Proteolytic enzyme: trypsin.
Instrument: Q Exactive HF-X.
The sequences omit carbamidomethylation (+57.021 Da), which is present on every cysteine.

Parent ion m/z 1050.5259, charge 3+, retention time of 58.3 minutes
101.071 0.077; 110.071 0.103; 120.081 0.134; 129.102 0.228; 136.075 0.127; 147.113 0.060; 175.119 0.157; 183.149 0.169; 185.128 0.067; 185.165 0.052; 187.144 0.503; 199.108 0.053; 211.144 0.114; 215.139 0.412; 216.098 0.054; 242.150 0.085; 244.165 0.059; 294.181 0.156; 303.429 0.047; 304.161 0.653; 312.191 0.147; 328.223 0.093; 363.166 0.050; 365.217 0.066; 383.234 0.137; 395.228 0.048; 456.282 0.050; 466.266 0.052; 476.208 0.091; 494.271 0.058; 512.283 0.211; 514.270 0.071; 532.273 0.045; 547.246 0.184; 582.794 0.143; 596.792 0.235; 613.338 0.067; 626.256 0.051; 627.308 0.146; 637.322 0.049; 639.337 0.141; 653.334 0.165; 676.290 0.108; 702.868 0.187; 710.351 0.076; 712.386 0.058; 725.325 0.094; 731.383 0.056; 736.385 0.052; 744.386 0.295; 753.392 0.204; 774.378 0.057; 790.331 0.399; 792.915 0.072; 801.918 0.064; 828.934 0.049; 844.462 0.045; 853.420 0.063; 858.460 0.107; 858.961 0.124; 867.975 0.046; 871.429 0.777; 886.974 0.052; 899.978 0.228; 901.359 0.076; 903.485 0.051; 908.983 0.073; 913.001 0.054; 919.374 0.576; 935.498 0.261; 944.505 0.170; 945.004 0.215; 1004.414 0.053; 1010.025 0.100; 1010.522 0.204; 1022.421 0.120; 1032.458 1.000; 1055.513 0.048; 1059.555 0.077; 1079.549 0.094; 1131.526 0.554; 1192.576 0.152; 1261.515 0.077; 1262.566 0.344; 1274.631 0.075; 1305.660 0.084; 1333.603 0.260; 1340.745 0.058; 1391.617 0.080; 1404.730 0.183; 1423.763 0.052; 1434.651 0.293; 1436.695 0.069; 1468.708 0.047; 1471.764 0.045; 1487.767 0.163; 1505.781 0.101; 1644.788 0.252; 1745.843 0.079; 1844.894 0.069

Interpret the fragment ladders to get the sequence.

Precursor (3+) at m/z 1050.5259: neutral mass 3148.556 Da.

The y ladder begins at 19.018 (water plus a proton) and is read from the C-terminus:
y1 175.119: +156.101 = R
y2 304.161: +129.042 = E
y4 476.208: +172.047 = a gap (could be D + G, in either order)
y5 547.246: +71.038 = A
y6 676.290: +129.044 = E
y7 790.331: +114.041 = N
y8 919.374: +129.043 = E
y9 1032.458: +113.084 = L/I
y10 1131.526: +99.068 = V
y11 1262.566: +131.040 = M
y12 1333.603: +71.037 = A
y13 1434.651: +101.048 = T
y15 1644.788: +210.137 = a gap (could be L/I + P, in either order)
y16 1745.843: +101.055 = T
y17 1844.894: +99.051 = V
Mass difference, last y ion to MH+: 1304.67 = a gap, not read here

b ladder, read from the N-terminal end, beginning with a proton (1.007):
b2 215.139: +214.132 = a gap (could be L/I + T, in either order)
b3 328.223: +113.084 = L/I
b4 456.282: +128.059 = Q
b? 1055.513: +599.231 = a gap, not read here
b? 1192.576: +137.063 = H
b? 1305.660: +113.084 = L/I
b? 1404.730: +99.070 = V
b? 1505.781: +101.051 = T

Result: [214.132 Da]LQ[599.231 Da]HLVT[210.137 Da]TAMVLENEA[172.047 Da]ER, incomplete where a mass is shown. Read L as L or I.

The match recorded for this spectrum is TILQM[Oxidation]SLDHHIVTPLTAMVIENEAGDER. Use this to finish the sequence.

The gap of 214.132 is TI, calculated 214.132.
The gap of 599.231 is M[Oxidation]SLDH, calculated 599.237.
The gap of 210.137 is PL, calculated 210.137.
The gap of 172.047 is GD, calculated 172.048.
Whole peptide: calculated 3148.553 Da, measured 3148.556.

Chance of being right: 99%
What each peak is:
* 101.07 = imm Q
* 110.07 = imm H
* 175.12 = y1
* 183.15 = int. PL-CO
* 187.14 = a2
* 199.11 = int. TP
* 211.14 = int. PL
* 215.14 = b2
* 242.15 = int. LQ
* 294.18 = int. TPL-H2O
* 304.16 = y2
* 312.19 = int. TPL
* 328.22 = b3
* 456.28 = b4
* 476.21 = y4
* 514.27 = int. PLTAM
* 547.25 = y5
* 596.79 = b10(2+)
* 613.34 = int. PLTAMV
* 653.33 = b11(2+)
* 676.29 = y6
* 702.87 = b12(2+)
* 744.39 = b13-H2O(2+)
* 753.39 = b13(2+)
* 774.38 = y14(2+)
* 790.33 = y7
* 792.92 = b14-H2O(2+)
* 801.92 = b14(2+)
* 858.46 = b15(2+)
* 858.96 = b15(2+) isotope
* 899.98 = b16-H2O(2+)
* 901.36 = y8-H2O
* 908.98 = b16(2+)
* 919.37 = y8
* 935.50 = b17-H2O(2+)
* 944.51 = b17(2+)
* 945.00 = b17(2+) isotope
* 1010.03 = b18(2+)
* 1010.52 = b18(2+) isotope
* 1032.46 = y9
* 1055.51 = b9
* 1059.56 = b19(2+)
* 1131.53 = y10
* 1192.58 = b10
* 1262.57 = y11
* 1305.66 = b11
* 1333.60 = y12
* 1404.73 = b12
* 1434.65 = y13
* 1487.77 = b13-H2O
* 1505.78 = b13
* 1644.79 = y15
* 1745.84 = y16
* 1844.89 = y17